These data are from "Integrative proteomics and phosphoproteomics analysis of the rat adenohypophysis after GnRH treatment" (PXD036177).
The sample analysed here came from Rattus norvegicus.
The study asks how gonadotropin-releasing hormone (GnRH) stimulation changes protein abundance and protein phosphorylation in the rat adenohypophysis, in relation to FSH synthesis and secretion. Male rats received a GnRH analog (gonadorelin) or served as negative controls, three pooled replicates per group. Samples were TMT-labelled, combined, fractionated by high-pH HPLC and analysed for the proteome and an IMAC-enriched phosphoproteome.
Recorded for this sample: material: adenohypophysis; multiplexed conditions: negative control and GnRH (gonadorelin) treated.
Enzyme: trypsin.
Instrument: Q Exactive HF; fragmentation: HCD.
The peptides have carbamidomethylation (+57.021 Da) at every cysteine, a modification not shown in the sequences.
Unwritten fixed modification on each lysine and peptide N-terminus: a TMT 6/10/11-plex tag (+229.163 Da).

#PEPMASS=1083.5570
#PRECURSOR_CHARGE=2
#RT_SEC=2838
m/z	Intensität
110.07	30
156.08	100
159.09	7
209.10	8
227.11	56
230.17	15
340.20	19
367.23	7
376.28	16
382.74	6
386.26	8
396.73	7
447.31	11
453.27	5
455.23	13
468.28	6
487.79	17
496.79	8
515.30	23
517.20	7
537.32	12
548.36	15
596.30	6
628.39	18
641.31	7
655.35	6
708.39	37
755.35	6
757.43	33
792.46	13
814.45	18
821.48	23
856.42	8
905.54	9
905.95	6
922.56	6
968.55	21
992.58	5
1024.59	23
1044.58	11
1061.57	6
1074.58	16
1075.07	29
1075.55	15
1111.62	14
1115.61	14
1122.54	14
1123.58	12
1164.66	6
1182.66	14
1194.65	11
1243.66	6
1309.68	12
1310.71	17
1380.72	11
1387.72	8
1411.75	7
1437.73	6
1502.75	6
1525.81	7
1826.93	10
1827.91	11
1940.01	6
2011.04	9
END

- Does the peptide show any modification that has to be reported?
  No, nothing to report.

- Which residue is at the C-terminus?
  Histidine (H)

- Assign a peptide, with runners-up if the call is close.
  GVEIEGPLSAQTNWDIAH
Conf.: 0.99

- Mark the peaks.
  156.08  y1
227.11  y2
340.20  y3
455.23  y4
641.31  y5
755.35  y6
386.26  b2
515.30  b3
628.39  b4
757.43  b5
814.45  b6
1024.59  b8
1111.62  b9
1182.66  b10
1310.71  b11
1411.75  b12
1525.81  b13
1826.93  b15
1940.01  b16
2011.04  b17
209.10  y2-H2O
1164.66  b10-H2O
517.20  int TNWD
110.07  imm(H)
159.09  imm(W)
230.17  tag ion